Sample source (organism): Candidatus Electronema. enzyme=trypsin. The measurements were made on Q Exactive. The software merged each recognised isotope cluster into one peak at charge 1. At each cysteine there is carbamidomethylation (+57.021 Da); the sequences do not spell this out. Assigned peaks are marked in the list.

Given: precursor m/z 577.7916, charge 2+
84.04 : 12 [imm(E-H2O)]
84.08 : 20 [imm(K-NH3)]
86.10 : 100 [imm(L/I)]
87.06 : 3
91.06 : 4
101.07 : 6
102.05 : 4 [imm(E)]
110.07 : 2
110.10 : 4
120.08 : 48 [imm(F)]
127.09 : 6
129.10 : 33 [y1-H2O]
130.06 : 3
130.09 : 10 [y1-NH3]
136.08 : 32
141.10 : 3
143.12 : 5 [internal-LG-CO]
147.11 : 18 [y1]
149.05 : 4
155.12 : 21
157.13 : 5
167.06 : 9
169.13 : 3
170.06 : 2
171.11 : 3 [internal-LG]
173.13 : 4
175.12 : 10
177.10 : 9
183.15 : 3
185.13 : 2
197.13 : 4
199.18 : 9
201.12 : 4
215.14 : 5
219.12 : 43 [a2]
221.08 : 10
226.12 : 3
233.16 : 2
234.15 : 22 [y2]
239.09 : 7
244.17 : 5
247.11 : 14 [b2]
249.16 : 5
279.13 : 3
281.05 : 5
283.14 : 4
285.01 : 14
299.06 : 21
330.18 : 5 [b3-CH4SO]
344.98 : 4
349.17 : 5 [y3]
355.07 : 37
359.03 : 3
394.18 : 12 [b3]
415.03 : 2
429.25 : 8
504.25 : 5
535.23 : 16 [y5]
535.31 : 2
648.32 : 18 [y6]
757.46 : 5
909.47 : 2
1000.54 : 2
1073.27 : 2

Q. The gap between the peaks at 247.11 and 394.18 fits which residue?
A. The gap equals 147.07 and corresponds to phenylalanine (F), which has a residue mass of 147.07.

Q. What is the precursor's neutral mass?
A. Neutral mass: 1153.569 Da; formula: (m/z − 1.00728) × 2.

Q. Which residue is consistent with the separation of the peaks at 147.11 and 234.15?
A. Gap of 87.04 observed, consistent with residue mass 87.03 for serine (S).

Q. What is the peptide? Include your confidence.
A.
* M[+15.9949]VFILGEDSK [99%]

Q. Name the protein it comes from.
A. Protein-disulfide isomerase (CDV28_10743, A0A521G2Y4), residues 61 to 70.

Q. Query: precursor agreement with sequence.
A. With a calculated m/z of 577.7917, the error comes to -0.2 ppm.

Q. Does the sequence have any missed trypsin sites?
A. Zero missed sites.